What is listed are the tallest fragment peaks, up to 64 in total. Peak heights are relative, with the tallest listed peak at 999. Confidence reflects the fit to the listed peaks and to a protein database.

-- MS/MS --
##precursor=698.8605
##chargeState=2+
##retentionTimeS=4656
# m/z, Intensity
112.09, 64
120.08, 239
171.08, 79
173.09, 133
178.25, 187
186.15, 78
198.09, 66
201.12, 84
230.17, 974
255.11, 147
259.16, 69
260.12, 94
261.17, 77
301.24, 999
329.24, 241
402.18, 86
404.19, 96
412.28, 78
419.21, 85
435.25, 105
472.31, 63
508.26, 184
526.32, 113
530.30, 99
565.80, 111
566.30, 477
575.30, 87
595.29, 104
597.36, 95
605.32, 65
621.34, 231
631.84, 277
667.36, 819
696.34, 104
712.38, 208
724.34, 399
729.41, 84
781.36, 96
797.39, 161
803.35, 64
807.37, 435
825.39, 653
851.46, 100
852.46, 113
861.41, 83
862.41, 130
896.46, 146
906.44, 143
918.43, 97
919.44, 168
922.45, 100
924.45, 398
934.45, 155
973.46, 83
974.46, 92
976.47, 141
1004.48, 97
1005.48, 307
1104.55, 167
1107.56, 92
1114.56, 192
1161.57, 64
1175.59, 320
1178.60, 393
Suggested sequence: (tmt)-VM(ox)NADRFDLA
Confidence in the match: tentative, 60%
Competing matches: something else (tentative, 40%)
Observed mass: 1395.706 Da
Identified fragments: 112.09 is imm(R-NH3), 120.08 is imm(F), 230.17 is whole tag, 301.24 is a1, 329.24 is b1, 412.28 is b2-CH4SO, 526.32 is b3-CH4SO, 597.36 is b4-CH4SO, 621.34 is y5, 712.38 is b5-CH4SO, 1004.48 is y9-CH4SO

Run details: The origin of the sample is Desulfitobacterium hafniense DCB-2. Recorded for this sample: strain: DCB-2; material: cells; extract: OFF-Gel peptide fraction; fraction: 01. Protein digestion was performed with trypsin. The spectra come from Orbitrap Fusion Lumos, and fragmentation was by HCD.